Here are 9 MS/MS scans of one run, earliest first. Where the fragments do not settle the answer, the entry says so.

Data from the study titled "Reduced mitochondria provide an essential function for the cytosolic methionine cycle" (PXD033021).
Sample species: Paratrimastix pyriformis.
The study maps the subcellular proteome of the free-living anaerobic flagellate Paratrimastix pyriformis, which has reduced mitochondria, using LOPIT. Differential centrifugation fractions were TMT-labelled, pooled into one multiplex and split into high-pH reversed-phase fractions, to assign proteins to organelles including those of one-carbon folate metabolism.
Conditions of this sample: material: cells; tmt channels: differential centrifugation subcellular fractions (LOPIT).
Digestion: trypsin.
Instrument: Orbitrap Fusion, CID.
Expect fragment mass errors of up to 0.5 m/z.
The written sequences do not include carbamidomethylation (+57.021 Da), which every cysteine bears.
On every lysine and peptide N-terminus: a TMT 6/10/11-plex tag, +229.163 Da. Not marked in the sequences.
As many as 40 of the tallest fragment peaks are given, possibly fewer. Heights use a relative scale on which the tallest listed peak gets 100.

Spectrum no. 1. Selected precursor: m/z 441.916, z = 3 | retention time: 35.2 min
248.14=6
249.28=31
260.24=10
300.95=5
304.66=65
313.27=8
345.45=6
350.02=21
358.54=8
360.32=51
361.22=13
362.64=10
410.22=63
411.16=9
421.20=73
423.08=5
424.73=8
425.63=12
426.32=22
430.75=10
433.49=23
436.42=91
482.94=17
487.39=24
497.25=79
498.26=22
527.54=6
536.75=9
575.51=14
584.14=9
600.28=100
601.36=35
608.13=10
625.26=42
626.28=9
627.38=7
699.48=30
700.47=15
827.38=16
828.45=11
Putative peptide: Q[Deamidated]AGLVQHGQR 90%
Molecular formula: C53[13C]4H95N18[15N]O17
Matched intensity: 53%
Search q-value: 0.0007
Source protein: Vacuolar proton pump subunit B (PAPYR_10012, A0ABQ8U8N5)
Protein positions: 167-176
Measured neutral mass: 1322.726 Da
Stretches of unproven order: Q1-G3, G8-Q9
Annotated peaks:
b(4)+ 600.28
y(4)+ 497.25
y(3)+ 360.32
y(5)+ 625.26
b(4)+ 13C 601.36
y(4)++ 249.28
b(5)+ 699.48
b(3)+ 487.39
y(4)+ 13C 498.26
b(7)++ 482.94
b(6)+ 827.38
b(5)+ 13C 700.47
b(9)++ 575.51
y(3)+ 13C 361.22
b(6)+ 13C 828.45
y(6)++ 362.64
y(5)+ 13C 626.28
y(5)++ 313.27
b(4)++ 300.95

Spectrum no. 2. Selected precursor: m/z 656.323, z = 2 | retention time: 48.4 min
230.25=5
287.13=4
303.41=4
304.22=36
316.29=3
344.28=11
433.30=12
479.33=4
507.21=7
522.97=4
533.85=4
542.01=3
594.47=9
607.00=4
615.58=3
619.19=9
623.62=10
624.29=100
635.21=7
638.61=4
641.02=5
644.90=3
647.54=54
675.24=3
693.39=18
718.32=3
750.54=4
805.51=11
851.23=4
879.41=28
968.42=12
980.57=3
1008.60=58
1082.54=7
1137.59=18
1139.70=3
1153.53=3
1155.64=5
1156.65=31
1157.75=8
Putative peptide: NYSVGEEQ[Deamidated]R 99%
Molecular formula: C52[13C]4H87N14[15N]O21
Matched intensity: 58%
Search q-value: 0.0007
Source protein: CCT-theta (PAPYR_2880, A0ABQ8UNA1)
Protein positions: 256-264
Measured neutral mass: 1310.631 Da
Stretches of unproven order: none
Annotated peaks:
b(7)+ 1008.60
precursor-H2O++ 647.54
y(2)+ 304.22
b(6)+ 879.41
b(8)+ 1137.59
b(4)+ 693.39
y(3)+ 433.30
y(8)+ 968.42
b(1)+ 344.28
y(7)+ 805.51
b(3)+ 594.47
y(5)+ 619.19
b(2)+ 507.21
y(2)-NH3+ 287.13
a(2)+ 479.33
b(5)+ 750.54
y(6)+ 718.32
a(1)+ 316.29
a(7)+ 980.57

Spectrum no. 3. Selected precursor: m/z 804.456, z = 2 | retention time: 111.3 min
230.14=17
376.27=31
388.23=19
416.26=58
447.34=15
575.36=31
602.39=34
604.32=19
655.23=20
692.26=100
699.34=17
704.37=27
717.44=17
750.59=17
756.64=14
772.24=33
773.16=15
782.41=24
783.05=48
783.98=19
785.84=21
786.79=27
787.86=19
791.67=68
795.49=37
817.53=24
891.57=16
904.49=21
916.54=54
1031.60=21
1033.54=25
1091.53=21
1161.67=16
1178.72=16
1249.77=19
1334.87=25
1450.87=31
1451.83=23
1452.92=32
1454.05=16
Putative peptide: EAFDVLQ[Deamidated]QAK 99%
Molecular formula: C67[13C]8H120N14[15N]2O22
Matched intensity: 40%
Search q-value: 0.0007
Source protein: Polyadenylate-binding protein (PAPYR_3454, A0ABQ8UML7)
Protein positions: 1089-1098
Measured neutral mass: 1606.897 Da
Stretches of unproven order: none
Annotated peaks:
b(4)+ 692.26
y(6)+ 916.54
precursor-H2O++ 795.49
y(3)+ 575.36
y(1)+ 376.27
y(4)+ 704.37
b(7)+ 1033.54
y(5)+ 817.53
y(7)+ 1031.60
b(6)+ 904.49
y(9)+ 1249.77
y(8)+ 1178.72
b(8)+ or y(8)-NH3+ 1161.67
y(2)+ 447.34

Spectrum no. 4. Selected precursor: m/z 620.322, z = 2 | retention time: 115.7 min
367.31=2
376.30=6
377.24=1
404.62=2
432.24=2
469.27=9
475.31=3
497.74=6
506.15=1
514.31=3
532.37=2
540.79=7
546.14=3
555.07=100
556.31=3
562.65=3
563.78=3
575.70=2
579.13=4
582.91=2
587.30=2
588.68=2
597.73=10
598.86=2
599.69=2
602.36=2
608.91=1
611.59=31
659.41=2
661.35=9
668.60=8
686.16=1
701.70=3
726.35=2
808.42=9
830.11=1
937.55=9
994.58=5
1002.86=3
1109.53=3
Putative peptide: HFFFEGNL 99%
Molecular formula: C58[13C]4H83N12[15N]O14
Matched intensity: 68%
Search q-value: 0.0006
Measured neutral mass: 1238.629 Da
Peptide ends: one end was not made by the enzyme
Stretches of unproven order: none
Annotated peaks:
b(7)++ 555.07
precursor-H2O++ 611.59
b(3)+ 661.35
b(4)+ 808.42
b(5)+ 937.55
b(5)++ 469.27
b(6)++ 497.74
b(6)+ 994.58
b(2)+ 514.31
b(1)+ 367.31
y(4)+ 432.24

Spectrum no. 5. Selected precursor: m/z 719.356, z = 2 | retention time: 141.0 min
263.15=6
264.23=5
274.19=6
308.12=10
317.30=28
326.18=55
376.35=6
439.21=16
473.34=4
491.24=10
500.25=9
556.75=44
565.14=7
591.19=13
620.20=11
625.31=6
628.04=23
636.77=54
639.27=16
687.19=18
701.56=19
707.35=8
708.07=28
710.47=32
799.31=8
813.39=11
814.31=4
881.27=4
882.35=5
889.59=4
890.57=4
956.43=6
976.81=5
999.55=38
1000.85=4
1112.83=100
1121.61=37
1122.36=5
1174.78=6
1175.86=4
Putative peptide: SPPGASSWICF 99%
Molecular formula: C63[13C]4H97N14[15N]O18S
Matched intensity: 53%
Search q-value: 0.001
Source protein: Narbonolide/10-deoxymethynolide synthase PikA1 (PAPYR_8948, A0ABQ8U9J5)
Protein positions: 14822-14832
Measured neutral mass: 1436.697 Da
Peptide ends: one end was not made by the enzyme
Stretches of unproven order: P2-A5, C10-F11
Annotated peaks:
b(9)+ 1112.83
y(2)+ 326.18
b(8)+ 999.55
y(10)+ 1121.61
precursor-H2O++ 710.47
b(1)+ 317.30
y(3)+ 439.21
b(5)+ 639.27
b(7)+ 813.39
y(2)-H2O+ 308.12
y(6)+ 799.31
y(4)+ 625.31
b(7)+ 13C 814.31

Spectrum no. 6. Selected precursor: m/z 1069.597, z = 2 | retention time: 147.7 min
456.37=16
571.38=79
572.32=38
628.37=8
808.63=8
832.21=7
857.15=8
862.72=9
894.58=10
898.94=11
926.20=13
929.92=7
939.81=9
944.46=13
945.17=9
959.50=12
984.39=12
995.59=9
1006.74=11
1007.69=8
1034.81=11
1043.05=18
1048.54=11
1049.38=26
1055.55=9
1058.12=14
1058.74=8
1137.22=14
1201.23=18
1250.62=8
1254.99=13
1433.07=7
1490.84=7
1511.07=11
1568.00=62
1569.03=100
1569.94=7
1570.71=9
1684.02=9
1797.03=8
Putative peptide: LLN[Deamidated]GPVLEAGSPLGALACR 80% or something else 20%
Measured neutral mass: 2137.179 Da
Annotated peaks:
b(3)+ 571.38
y(16)+ 1568.00
b(3)+ 13C 572.32
b(8)-NH3+ 1049.38
b(2)+ 456.37
y(9)+ 944.46
y(10)-NH3+ 984.39
y(15)+ 1511.07
b(8)-H2O+ 1048.54
y(18)++ 898.94
y(11)-NH3+ 1055.55
b(4)+ 628.37

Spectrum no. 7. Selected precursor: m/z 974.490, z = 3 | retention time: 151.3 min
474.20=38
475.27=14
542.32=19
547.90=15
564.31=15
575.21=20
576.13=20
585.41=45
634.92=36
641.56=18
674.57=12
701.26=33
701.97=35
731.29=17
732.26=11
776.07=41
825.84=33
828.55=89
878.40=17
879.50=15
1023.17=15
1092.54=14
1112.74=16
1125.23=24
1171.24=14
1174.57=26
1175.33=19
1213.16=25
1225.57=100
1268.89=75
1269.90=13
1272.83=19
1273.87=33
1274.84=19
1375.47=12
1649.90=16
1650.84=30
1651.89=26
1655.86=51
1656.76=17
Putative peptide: AEQGGGQCTETAMVPAILFGVTPAMR 90%
Molecular formula: C122[13C]4H206N33[15N]O39S3
Matched intensity: 20%
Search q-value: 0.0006
Measured neutral mass: 2920.448 Da
Peptide ends: one end was not made by the enzyme
Stretches of unproven order: A1-M13, P15-L18, G20-V21, P23-R26
Annotated peaks:
b(13)++ 776.07
y(4)+ 474.20
b(14)++ 825.84
b(21)++ 1174.57
y(5)+ 575.21
y(12)+ or b(23)++ 1272.83
y(8)+ 878.40
y(7)+ 731.29
y(4)+ 13C 475.27

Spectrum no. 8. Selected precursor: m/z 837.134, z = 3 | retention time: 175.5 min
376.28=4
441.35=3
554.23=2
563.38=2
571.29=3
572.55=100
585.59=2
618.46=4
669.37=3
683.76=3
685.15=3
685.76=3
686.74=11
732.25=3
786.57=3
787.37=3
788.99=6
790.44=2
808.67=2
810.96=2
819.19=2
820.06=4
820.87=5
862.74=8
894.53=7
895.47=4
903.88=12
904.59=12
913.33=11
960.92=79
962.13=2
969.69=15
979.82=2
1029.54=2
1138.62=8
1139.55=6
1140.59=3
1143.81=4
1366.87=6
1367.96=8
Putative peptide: ETFGQ[Deamidated]TPFPMPLFTLPVK 80% or something else 20%
Measured neutral mass: 2508.380 Da
Annotated peaks:
y(3)+ 572.55
b(15)-H2O++ 960.92
b(15)++ 969.69
b(14)-H2O++ 903.88
y(10)++ 686.74
b(14)++ 913.33
b(13)++ 862.74
b(8)+ 1138.62
b(6)+ 894.53
b(8)+ 13C 1139.55
b(10)+ 1366.87
b(12)++ 788.99
y(1)+ 376.28
b(9)++ 618.46
b(6)+ 13C 895.47
y(8)+ 1143.81
y(5)+ 786.57
y(12)++ 808.67

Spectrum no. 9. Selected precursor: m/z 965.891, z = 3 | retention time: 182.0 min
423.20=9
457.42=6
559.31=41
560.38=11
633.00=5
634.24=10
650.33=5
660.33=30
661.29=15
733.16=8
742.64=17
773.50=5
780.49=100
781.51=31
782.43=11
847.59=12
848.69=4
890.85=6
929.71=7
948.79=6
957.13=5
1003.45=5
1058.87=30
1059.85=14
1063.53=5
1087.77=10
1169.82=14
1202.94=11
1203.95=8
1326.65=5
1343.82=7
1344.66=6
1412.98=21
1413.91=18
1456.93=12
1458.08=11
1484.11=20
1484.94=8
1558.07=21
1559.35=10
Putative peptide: LNPLLPPLDPIPAQAITELTPW[Trp->Kynurenin]PR 35% or something else 65%
Measured neutral mass: 2894.651 Da
Annotated peaks:
b(5)+ 780.49
y(4)+ 559.31
b(5)+ 13C 781.51
y(5)+ 660.33
y(19)++ 1058.87
b(11)+ 1412.98
b(11)+ 13C 1413.91
y(13)++ 742.64
y(5)+ 13C 661.29
y(15)++ 847.59
b(9)+ 1202.94
y(4)+ 13C 560.38
b(8)+ 1087.77
b(9)+ 13C 1203.95
b(2)+ 457.42
b(15)++ 890.85
y(6)+ 773.50
y(8)+ 1003.45